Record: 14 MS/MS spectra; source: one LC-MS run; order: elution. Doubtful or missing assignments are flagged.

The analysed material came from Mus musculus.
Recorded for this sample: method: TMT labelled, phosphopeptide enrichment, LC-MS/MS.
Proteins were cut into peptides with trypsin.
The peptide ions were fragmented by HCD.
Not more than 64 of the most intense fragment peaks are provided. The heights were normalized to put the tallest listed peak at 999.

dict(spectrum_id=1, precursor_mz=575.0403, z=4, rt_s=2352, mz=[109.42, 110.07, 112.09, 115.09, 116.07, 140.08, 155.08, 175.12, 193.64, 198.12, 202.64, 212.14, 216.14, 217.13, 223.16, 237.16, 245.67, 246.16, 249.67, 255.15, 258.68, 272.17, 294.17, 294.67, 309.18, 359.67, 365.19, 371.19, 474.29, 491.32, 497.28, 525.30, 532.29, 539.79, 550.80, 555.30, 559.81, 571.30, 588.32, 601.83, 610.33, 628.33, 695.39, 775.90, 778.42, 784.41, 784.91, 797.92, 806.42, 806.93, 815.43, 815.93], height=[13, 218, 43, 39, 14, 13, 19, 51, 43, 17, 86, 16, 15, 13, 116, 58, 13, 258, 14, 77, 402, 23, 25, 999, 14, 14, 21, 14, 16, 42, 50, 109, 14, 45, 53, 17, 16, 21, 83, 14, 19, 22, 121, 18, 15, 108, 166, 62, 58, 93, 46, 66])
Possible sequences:
1) [TMT6plex]-RSS[Phospho]PDLRPARS[Phospho]PAWGVR	40%
2) [TMT6plex]-RS[Phospho]SPDLRPARS[Phospho]PAWGVR	5%
Too few site-determining ions to place the modification firmly.
Peak identities (first sequence): {"y1": 175.12, "y5": 588.32, "y5^2+": 294.67, "b1^2+": 193.64, "b2^2+": 237.16, "y5-17": 571.30, "b12-98^2+": 806.42, "immonium R-17": 112.09, "b12-98^2+ isotope": 806.93}

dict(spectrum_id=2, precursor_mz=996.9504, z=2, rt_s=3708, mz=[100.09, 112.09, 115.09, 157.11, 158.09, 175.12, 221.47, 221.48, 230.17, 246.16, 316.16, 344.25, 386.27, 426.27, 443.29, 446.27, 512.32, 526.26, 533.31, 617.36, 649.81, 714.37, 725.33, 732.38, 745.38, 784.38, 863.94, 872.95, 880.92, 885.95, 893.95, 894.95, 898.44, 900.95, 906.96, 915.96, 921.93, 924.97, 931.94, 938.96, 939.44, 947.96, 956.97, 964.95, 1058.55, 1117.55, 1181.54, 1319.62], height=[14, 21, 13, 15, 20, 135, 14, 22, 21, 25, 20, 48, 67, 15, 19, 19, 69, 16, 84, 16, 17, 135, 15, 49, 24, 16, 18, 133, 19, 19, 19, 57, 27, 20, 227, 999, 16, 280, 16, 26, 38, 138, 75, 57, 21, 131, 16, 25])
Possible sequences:
1) [TMT6plex]-RGSSDAAT[Phospho]EM[Oxidation]ESLSAR	45%
2) [TMT6plex]-RGS[Phospho]SDAATEM[Oxidation]ESLSAR	40%
3) [TMT6plex]-RGSS[Phospho]DAATEM[Oxidation]ESLSAR	10%
Too few site-determining ions to place the modification firmly.
Peak identities (first sequence): {"y1": 175.12, "y2": 246.16, "y4": 446.27, "y5": 533.31, "b1": 386.27, "b2": 443.29, "b4": 617.36, "b5": 732.38, "y1-18": 157.11, "y1-17": 158.09, "y3-17": 316.16, "y7-64": 745.38, "b2-17": 426.27, "b3-18": 512.32, "b5-18": 714.37, "b12-98^2+": 725.33, "p-98^2+": 947.96, "p-64^2+": 964.95, "immonium R-17": 112.09, "whole tag": 230.17}

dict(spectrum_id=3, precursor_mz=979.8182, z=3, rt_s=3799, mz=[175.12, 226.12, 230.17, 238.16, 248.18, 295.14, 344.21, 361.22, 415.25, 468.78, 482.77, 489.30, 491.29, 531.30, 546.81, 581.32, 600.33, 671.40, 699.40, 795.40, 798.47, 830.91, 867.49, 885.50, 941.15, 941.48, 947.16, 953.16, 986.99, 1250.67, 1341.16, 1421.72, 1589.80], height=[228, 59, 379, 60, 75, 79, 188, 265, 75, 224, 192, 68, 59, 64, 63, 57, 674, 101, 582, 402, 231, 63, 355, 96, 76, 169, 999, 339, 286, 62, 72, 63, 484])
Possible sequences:
1) [TMT6plex]-NAGQVVS[Phospho]PQSAPAC[Carbamidomethyl]AENK[TMT6plex]NDVSR	98%
Peak identities: {"y1": 175.12, "y3": 361.22, "y7^2+": 531.30, "y12": 1589.80, "y12^2+": 795.40, "y13^2+": 830.91, "y16^2+": 986.99, "b1": 344.21, "b2": 415.25, "b4": 600.33, "b5": 699.40, "b6": 798.47, "b7-98": 867.49, "b11-98": 1250.67, "a5": 671.40, "p-98^3+": 947.16, "int. PQ": 226.12, "whole tag": 230.17}

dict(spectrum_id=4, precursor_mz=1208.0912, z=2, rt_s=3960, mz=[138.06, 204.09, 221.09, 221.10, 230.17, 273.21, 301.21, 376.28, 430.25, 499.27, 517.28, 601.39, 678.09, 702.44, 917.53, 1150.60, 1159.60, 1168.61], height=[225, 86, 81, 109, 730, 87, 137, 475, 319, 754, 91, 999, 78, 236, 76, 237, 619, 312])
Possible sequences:
1) [TMT6plex]-AES[Phospho]PETSAVESTQSTPQK[TMT6plex]	60%
2) [TMT6plex]-AESPET[Phospho]SAVESTQSTPQK[TMT6plex]	10%
3) [TMT6plex]-AESPETS[Phospho]AVESTQSTPQK[TMT6plex]	10%
4) [TMT6plex]-AESPETSAVES[Phospho]TQSTPQK[TMT6plex]	5%
Too few site-determining ions to place the modification firmly.
Peak identities (first sequence): {"y1": 376.28, "y3": 601.39, "y4": 702.44, "y6": 917.53, "b1": 301.21, "b2": 430.25, "b3-98": 499.27, "a1": 273.21, "whole tag": 230.17}

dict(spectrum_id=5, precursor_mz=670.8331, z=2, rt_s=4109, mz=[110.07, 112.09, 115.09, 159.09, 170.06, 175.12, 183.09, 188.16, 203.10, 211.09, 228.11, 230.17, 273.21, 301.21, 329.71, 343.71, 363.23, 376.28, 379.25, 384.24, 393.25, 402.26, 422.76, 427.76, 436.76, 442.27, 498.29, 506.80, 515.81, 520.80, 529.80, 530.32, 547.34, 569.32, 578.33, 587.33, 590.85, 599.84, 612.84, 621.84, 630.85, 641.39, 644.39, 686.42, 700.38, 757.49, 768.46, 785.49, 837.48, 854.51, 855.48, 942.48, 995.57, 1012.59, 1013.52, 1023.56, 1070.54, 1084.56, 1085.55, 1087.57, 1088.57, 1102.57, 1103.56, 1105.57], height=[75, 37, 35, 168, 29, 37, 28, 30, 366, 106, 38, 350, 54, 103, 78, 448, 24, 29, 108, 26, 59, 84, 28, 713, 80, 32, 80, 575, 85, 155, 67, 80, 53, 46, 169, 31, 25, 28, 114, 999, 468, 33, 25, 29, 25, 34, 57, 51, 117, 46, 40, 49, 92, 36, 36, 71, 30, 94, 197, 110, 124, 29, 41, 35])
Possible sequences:
1) [TMT6plex]-ATQRVS[Phospho]WPS	99%
Peak identities: {"y2": 203.10, "b1": 301.21, "b2": 402.26, "b3": 530.32, "b4": 686.42, "b4^2+": 343.71, "b5": 785.49, "b5^2+": 393.25, "y8-98": 942.48, "b2-18": 384.24, "b5-17": 768.46, "b6-98": 854.51, "b6-98^2+": 427.76, "b7-98^2+": 520.80, "b8-98^2+": 569.32, "a1": 273.21, "a5": 757.49, "p-98^2+": 621.84, "immonium R-17": 112.09, "immonium W": 159.09, "whole tag": 230.17}

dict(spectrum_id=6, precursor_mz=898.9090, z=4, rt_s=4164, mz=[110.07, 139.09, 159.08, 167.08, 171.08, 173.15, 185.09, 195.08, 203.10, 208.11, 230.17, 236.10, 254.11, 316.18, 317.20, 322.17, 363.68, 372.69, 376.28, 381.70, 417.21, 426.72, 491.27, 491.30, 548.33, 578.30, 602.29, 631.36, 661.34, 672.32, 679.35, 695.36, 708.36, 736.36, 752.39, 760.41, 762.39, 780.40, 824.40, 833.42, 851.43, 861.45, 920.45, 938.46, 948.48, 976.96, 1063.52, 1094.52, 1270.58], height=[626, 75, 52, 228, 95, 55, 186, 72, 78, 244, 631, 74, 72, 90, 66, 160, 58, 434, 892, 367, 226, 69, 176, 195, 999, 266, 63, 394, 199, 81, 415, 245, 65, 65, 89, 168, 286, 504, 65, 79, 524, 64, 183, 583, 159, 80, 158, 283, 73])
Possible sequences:
1) [TMT6plex]-SSSSTTASSS[Phospho]PSTVVHSAHSEAADSTEM[Oxidation]GDK[TMT6plex]	60%
2) [TMT6plex]-SSSSTTASS[Phospho]SPSTVVHSAHSEAADSTEM[Oxidation]GDK[TMT6plex]	5%
3) [TMT6plex]-SSSSTTASSSPS[Phospho]TVVHSAHSEAADSTEM[Oxidation]GDK[TMT6plex]	5%
Too few site-determining ions to place the modification firmly.
Peak identities (first sequence): {"y1": 376.28, "y2": 491.30, "y3": 548.33, "y4": 695.36, "y5": 824.40, "b1": 317.20, "b3": 491.27, "b4": 578.30, "b5": 679.35, "b6": 780.40, "b7": 851.43, "b8": 938.46, "y4-64": 631.36, "y5-64": 760.41, "y6-64": 861.45, "b5-18": 661.34, "b6-18": 762.39, "b7-18": 833.42, "b8-18": 920.45, "b10-98": 1094.52, "int. AS": 159.08, "int. PS-18": 167.08, "int. PS": 185.09, "int. TT": 203.10, "immonium H": 110.07, "whole tag": 230.17}

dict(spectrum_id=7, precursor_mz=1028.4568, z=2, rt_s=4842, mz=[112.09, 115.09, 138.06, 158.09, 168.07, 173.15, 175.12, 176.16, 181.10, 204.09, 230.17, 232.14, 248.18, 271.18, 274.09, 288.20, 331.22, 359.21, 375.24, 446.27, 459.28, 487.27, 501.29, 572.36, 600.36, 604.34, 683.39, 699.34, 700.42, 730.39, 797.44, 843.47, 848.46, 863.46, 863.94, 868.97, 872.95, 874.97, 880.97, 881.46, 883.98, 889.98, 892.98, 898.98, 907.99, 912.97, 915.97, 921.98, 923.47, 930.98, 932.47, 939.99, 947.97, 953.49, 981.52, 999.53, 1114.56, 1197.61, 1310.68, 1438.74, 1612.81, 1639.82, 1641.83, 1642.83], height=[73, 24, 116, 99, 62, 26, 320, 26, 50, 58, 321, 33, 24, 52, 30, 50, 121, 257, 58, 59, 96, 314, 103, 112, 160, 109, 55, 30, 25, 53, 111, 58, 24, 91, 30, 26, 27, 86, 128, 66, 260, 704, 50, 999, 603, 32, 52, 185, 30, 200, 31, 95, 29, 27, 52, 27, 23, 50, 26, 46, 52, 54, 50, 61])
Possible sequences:
1) [TMT6plex]-EQLM[Oxidation]NS[Phospho]SLGS[Phospho]GTASLR	50%
2) [TMT6plex]-EQLM[Oxidation]NSS[Phospho]LGS[Phospho]GTASLR	45%
Too few site-determining ions to place the modification firmly.
Peak identities (first sequence): {"y1": 175.12, "y2": 288.20, "y3": 375.24, "y4": 446.27, "y6": 604.34, "b1": 359.21, "b2": 487.27, "b3": 600.36, "y1-17": 158.09, "y2-17": 271.18, "y8-98": 730.39, "y9-98": 843.47, "b4-64": 683.39, "b5-64": 797.44, "a1": 331.22, "a2": 459.28, "a3": 572.36, "immonium R-17": 112.09, "whole tag": 230.17}

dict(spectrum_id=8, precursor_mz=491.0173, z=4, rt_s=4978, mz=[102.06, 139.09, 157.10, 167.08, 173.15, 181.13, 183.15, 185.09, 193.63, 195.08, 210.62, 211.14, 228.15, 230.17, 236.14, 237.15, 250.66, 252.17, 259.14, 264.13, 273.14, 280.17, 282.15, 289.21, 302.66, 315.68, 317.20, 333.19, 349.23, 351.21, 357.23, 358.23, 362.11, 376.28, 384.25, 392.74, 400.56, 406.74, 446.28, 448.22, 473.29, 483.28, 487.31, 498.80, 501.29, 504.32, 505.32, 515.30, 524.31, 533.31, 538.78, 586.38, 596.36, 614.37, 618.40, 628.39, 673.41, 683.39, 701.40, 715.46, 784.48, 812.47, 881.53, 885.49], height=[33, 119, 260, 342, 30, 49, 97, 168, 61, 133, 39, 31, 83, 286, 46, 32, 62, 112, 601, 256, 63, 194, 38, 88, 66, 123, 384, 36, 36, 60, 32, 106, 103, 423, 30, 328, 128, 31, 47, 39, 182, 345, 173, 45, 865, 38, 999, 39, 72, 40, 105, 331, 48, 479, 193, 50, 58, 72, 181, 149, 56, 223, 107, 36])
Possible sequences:
1) [TMT6plex]-SPSLSPSPPS[Phospho]PIEK[TMT6plex]	98%
Peak identities: {"y1": 376.28, "y2": 505.32, "y3": 618.40, "y4": 715.46, "y4^2+": 358.23, "y7^2+": 538.78, "b1": 317.20, "b3": 501.29, "b4": 614.37, "b5": 701.40, "b7": 885.49, "y2-18": 487.31, "y4-18^2+": 349.23, "y5-98": 784.48, "y5-98^2+": 392.74, "y6-98": 881.53, "y8-98^2+": 533.31, "b3-18": 483.28, "b4-18": 596.36, "b5-18": 683.39, "a1": 289.21, "a3": 473.29, "a4": 586.38, "a5": 673.41, "int. PS-28": 157.10, "int. PS-18": 167.08, "int. PI-28": 183.15, "int. PS": 185.09, "int. PI": 211.14, "int. PSP-18": 264.13, "int. PSP": 282.15, "int. PPS[Phospho]": 362.11, "immonium E": 102.06, "whole tag": 230.17}

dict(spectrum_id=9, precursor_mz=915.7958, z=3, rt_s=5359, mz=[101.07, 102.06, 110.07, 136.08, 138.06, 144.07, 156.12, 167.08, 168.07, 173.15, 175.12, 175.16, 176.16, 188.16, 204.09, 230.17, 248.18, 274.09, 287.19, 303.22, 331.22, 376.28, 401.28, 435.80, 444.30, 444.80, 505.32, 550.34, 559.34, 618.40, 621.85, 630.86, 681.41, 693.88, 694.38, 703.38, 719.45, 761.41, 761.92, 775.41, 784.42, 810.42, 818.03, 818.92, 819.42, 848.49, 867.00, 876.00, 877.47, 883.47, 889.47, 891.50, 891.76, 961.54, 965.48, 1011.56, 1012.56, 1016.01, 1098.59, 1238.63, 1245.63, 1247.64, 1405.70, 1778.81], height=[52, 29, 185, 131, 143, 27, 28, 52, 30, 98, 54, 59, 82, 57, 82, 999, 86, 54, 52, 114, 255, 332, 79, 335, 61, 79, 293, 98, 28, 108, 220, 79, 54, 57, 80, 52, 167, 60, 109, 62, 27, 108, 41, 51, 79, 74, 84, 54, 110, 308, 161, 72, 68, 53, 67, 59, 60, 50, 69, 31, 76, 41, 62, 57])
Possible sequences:
1) [TMT6plex]-TIK[TMT6plex]S[Phospho]PC[Carbamidomethyl]DSGYSYETIEK[TMT6plex]	95%
Peak identities: {"y1": 376.28, "y2": 505.32, "y3": 618.40, "y4": 719.45, "y5": 848.49, "y6": 1011.56, "y7": 1098.59, "y10": 1405.70, "b1": 331.22, "b2": 444.30, "b3^2+": 401.28, "b4-98^2+": 435.80, "b7-98^2+": 621.85, "b9-98^2+": 693.88, "b10-98^2+": 775.41, "b11-98^2+": 818.92, "a1": 303.22, "immonium E": 102.06, "immonium Y": 136.08, "whole tag": 230.17, "b9-98^2+ isotope": 694.38, "b11-98^2+ isotope": 819.42, "y6 isotope": 1012.56}

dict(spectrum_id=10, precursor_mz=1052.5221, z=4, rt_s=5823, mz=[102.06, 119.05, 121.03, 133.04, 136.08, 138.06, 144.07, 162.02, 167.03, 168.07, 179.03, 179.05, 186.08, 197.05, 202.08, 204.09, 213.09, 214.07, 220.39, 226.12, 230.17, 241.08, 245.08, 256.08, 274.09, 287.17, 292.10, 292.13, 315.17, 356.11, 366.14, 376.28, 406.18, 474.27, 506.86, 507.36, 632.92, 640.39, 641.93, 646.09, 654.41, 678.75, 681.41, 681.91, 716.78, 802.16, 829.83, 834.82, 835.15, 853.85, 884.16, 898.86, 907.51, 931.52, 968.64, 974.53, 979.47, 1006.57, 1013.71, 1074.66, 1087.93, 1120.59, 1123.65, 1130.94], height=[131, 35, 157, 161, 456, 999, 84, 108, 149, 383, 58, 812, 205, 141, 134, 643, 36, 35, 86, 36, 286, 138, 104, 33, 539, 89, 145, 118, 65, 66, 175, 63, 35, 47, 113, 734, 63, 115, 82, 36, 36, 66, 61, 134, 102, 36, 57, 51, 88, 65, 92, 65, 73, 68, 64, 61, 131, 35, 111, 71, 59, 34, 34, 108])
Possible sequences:
1) [TMT6plex]-K[TMT6plex]K[TMT6plex]S[Phospho]PATPQAK[TMT6plex]PDGAAGM[Oxidation]AAEEEEDEYSGGLC[Carbamidomethyl]	90%
Peak identities: {"y1": 179.05, "y2": 292.13, "y4": 406.18, "b5^2+": 640.39, "b10^3+": 678.75, "b12^2+": 1123.65, "b16^3+": 834.82, "b18^3+": 907.51, "b3-98": 1013.71, "b3-98^2+": 507.36, "b6-98^2+": 641.93, "b6-18^2+": 681.91, "b10-98^2+": 968.64, "b12-98^2+": 1074.66, "int. SGG": 202.08, "int. SGGL": 315.17, "int. PQAK[TMT6plex]": 654.41, "immonium E": 102.06, "immonium C(cam)": 133.04, "immonium Y": 136.08, "whole tag": 230.17, "b16^3+ isotope": 835.15}

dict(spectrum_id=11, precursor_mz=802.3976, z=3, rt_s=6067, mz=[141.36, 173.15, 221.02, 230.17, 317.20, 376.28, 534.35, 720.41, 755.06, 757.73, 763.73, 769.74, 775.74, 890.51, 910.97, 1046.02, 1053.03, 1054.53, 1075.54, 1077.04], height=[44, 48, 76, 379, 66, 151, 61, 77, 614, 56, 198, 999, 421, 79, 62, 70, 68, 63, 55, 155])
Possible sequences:
1) [TMT6plex]-STSFRQGPEES[Phospho]GLGEGTK[TMT6plex]	40%
2) [TMT6plex]-STS[Phospho]FRQGPEESGLGEGTK[TMT6plex]	30%
3) [TMT6plex]-ST[Phospho]SFRQGPEESGLGEGTK[TMT6plex]	15%
Too few site-determining ions to place the modification firmly.
Peak identities (first sequence): {"y1": 376.28, "y3": 534.35, "y5": 720.41, "y7": 890.51, "b1": 317.20, "p-98^3+": 769.74, "whole tag": 230.17}

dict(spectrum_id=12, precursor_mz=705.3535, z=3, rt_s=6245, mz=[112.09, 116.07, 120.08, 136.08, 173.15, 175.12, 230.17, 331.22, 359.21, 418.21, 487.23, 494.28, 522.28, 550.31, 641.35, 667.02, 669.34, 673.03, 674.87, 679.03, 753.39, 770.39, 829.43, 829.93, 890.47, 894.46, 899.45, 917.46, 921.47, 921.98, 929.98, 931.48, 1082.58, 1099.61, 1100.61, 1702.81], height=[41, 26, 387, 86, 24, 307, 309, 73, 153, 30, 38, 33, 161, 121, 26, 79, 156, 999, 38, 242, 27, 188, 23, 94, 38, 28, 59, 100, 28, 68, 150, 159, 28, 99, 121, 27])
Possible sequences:
1) [TMT6plex]-EYFTFPASK[TMT6plex]S[Phospho]QDR	80%
2) [TMT6plex]-EYFTFPAS[Phospho]K[TMT6plex]SQDR	15%
Too few site-determining ions to place the modification firmly.
Peak identities (first sequence): {"y1": 175.12, "y3": 418.21, "b1": 359.21, "b2": 522.28, "b3": 669.34, "b4": 770.39, "b5": 917.46, "y4-98": 487.23, "y8-98": 1099.61, "y8-98^2+": 550.31, "y12-98^2+": 829.43, "b5-18": 899.45, "a1": 331.22, "a2": 494.28, "a3": 641.35, "immonium R-17": 112.09, "immonium F": 120.08, "immonium Y": 136.08, "whole tag": 230.17, "y8-98 isotope": 1100.61}

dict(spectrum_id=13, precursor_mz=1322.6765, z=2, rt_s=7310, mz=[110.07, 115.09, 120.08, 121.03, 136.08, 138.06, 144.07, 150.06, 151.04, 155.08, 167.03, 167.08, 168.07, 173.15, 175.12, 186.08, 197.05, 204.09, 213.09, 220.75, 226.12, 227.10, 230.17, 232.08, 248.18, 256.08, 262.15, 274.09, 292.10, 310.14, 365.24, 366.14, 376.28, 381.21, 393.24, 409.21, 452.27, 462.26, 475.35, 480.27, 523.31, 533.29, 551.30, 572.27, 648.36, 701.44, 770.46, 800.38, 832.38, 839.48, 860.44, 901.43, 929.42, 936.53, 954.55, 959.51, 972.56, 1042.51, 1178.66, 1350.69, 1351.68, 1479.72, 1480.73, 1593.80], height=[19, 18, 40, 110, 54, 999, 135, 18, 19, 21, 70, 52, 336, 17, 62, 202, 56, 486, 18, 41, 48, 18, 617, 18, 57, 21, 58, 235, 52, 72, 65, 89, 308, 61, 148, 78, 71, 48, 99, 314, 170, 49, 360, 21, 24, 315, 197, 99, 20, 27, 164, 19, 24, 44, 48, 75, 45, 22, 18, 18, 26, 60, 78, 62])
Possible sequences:
1) [TMT6plex]-YSAPPDVYLDEIPSS[Phospho]PEVK[TMT6plex]	95%
Peak identities: {"y1": 376.28, "y2": 475.35, "y4": 701.44, "b1": 393.24, "b2": 480.27, "b3": 551.30, "b4": 648.36, "b6": 860.44, "b7": 959.51, "b10": 1350.69, "b11": 1479.72, "y5-98": 770.46, "y7-98": 954.55, "b2-18": 462.26, "b3-18": 533.29, "a1": 365.24, "a2": 452.27, "a3": 523.31, "int. PPD": 310.14, "int. PPDV": 409.21, "int. PPDVY": 572.27, "immonium Y": 136.08, "whole tag": 230.17, "b11 isotope": 1480.73}

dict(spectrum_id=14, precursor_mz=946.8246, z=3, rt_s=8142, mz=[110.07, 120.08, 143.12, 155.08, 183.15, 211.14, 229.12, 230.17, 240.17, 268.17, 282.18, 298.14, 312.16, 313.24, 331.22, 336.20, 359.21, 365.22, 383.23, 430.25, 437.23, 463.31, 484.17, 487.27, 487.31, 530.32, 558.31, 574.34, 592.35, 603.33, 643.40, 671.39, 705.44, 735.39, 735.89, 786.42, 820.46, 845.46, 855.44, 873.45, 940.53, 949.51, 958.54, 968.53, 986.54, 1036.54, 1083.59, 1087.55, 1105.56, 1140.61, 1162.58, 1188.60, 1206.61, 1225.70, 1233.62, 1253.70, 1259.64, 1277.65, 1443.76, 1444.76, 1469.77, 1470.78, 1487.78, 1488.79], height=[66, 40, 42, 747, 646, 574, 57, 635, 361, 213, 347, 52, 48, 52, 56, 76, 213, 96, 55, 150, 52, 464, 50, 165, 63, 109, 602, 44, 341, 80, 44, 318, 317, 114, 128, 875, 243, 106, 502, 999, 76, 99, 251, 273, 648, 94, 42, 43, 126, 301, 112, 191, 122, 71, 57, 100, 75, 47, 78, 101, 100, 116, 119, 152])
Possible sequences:
1) [TMT6plex]-EAGALDSLPGIPLATS[Phospho]SEDLEK[TMT6plex]S	75%
2) [TMT6plex]-EAGALDSLPGIPLAT[Phospho]SSEDLEK[TMT6plex]S	10%
3) [TMT6plex]-EAGALDSLPGIPLATSS[Phospho]EDLEK[TMT6plex]S	10%
Too few site-determining ions to place the modification firmly.
Peak identities (first sequence): {"y2": 463.31, "y3": 592.35, "y4": 705.44, "y5": 820.46, "y6": 949.51, "y7": 1036.54, "b1": 359.21, "b2": 430.25, "b3": 487.27, "b4": 558.31, "b5": 671.39, "b6": 786.42, "b7": 873.45, "b8": 986.54, "b9": 1083.59, "b10": 1140.61, "b11": 1253.70, "y3-18": 574.34, "y8-98": 1105.56, "y9-98": 1206.61, "y10-98": 1277.65, "y12-98": 1487.78, "b7-18": 855.44, "b8-18": 968.53, "a1": 331.22, "a4": 530.32, "a5": 643.40, "a7": 845.46, "a8": 958.54, "a11": 1225.70, "int. PG": 155.08, "int. LP-28": 183.15, "int. LP": 211.14, "int. LD": 229.12, "int. LPG": 268.17, "int. PLA": 282.18, "int. PGIP": 365.22, "int. PLAT": 383.23, "int. EK[TMT6plex]": 487.31, "whole tag": 230.17, "y12-98 isotope": 1488.79}